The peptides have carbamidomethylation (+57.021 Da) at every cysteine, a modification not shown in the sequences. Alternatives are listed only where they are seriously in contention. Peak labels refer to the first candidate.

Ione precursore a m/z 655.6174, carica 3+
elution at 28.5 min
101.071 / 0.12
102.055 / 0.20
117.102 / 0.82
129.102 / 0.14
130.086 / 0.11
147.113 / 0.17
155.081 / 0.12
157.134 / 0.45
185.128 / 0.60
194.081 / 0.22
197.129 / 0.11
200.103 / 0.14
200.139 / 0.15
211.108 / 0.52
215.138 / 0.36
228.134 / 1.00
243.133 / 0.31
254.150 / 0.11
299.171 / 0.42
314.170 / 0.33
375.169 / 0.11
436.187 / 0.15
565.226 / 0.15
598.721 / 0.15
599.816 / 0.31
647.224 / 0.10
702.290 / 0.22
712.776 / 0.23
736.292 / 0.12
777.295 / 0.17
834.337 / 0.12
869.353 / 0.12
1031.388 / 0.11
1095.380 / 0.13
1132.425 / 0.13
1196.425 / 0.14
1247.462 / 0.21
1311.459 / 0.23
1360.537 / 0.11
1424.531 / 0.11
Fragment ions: 147.113 -> y1 +K; 436.187 -> y3 +CE; 565.226 -> y4 +E; 702.290 -> y5 +H; 1095.380 -> y8 +MDM[+15.9949]; 1196.425 -> y9 +T; 598.721 -> y9²⁺; 1311.459 -> y10 +D; 1424.531 -> y11 +I; 712.776 -> y11²⁺; 777.295 -> y12²⁺ +E; 869.353 -> y14²⁺ +AL; 228.134 -> b2 +VQ; 299.171 -> b3 +A; 129.102 -> y1-H2O; 130.086 -> y1-NH3; 1031.388 -> y8-CH4SO; 1247.462 -> y10-CH4SO; 647.224 -> y10-H2O²⁺; 1360.537 -> y11-CH4SO; 211.108 -> b2-NH3; 200.139 -> a2; 157.134 -> AL-CO internal; 185.128 -> AL internal; 200.103 -> QA internal; 215.138 -> LE-CO internal; 243.133 -> LE internal; 314.170 -> ALE internal; 101.071 -> imm. Q; 102.055 -> imm. E
ID: VQALEIDTMDM[+15.9949]HECEK - tentative or VQALEIDTM[+15.9949]DMHECEK - doubtful
Precursor neutral mass: 1963.830 Da

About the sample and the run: Proteins were subjected to digestion with trypsin. Fragmentation: HCD; instrument: Q Exactive HF.